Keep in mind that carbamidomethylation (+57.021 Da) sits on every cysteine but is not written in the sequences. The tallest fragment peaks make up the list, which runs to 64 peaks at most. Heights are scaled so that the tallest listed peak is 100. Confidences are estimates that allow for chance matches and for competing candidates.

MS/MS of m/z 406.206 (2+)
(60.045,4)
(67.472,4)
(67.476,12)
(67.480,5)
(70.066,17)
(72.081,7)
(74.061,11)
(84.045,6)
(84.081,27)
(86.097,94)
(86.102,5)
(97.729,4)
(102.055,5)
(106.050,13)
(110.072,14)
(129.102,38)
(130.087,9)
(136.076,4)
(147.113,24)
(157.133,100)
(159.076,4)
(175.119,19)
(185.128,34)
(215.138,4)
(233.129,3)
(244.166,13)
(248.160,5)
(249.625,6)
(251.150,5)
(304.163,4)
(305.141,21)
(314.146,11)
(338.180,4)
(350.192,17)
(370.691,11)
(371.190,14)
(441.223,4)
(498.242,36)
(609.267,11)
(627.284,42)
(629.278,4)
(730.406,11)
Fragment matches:
84.045,imm. E-H2O
86.097,imm. L/I
102.055,imm. E
110.072,imm. H
157.133,a2
175.119,y1
185.128,b2
249.625,y4^2
304.163,y2
305.141,y5-H2O^2
314.146,y5^2
370.691,y6^2
371.190,b4
441.223,y3
498.242,y4
627.284,y5
Sequences that fit:
#1 ALEGHER (confidence 0.99)
Elemental formula: C33H54N12O12
Theoretical neutral mass: 810.3984 Da
Explained intensity: 61%
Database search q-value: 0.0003
Source protein: E3 ubiquitin-protein ligase synoviolin (SYVN1, Q86TM6)
Precursor neutral mass: 810.397 Da
Residues whose order the peaks leave open: none

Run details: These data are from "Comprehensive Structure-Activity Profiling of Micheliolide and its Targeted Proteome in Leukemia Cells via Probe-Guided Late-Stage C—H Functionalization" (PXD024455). Species: Homo sapiens. Digested with trypsin. Spectra from Q Exactive Plus, fragmentation method HCD.